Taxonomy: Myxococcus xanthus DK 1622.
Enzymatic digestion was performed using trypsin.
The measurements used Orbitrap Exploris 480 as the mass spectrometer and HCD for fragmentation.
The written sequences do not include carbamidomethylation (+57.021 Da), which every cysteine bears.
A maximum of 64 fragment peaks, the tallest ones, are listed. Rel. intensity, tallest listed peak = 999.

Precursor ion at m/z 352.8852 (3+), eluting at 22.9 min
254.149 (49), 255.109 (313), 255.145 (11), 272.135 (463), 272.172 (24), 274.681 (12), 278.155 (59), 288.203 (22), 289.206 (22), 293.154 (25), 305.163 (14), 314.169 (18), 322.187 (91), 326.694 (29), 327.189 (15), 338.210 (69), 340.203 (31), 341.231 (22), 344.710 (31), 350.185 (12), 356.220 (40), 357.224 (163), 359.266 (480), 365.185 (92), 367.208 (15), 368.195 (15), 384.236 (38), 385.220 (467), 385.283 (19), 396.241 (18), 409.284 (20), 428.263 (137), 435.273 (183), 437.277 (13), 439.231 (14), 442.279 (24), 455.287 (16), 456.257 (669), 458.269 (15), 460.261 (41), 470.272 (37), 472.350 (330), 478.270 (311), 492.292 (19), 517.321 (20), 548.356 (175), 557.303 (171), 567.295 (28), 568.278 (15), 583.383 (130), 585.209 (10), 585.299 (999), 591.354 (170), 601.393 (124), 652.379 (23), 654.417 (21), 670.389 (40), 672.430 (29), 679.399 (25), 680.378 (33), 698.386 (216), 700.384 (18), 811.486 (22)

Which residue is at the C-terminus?
K = lysine.

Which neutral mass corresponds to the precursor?
1055.634 Da, i.e. (m/z − 1.00728) × 3.

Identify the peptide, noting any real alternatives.
1) DRIAELLVK (99%)

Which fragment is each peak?
* 255.109 = b2-NH3+
* 272.135 = b2+
* 293.154 = b5++
* 314.169 = internal IAE
* 338.210 = internal ELL-H2O
* 341.231 = internal RIA
* 356.220 = internal ELL
* 357.224 = a3+
* 359.266 = y3+
* 367.208 = b3-H2O+
* 368.195 = b3-NH3+
* 385.220 = b3+
* 428.263 = a4+
* 439.231 = b4-NH3+
* 455.287 = internal ELLV
* 456.257 = b4+
* 470.272 = internal RIAE
* 472.350 = y4+
* 557.303 = a5+
* 567.295 = b5-H2O+
* 568.278 = b5-NH3+
* 583.383 = y5-H2O+
* 585.299 = b5+
* 601.393 = y5+
* 654.417 = y6-H2O+
* 670.389 = a6+
* 672.430 = y6+
* 680.378 = b6-H2O+
* 698.386 = b6+

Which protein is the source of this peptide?
Antifreeze protein (MXAN_5582, Q1D0V2), residues 169 to 177.

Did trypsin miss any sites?
Count: 1. Location: after R2.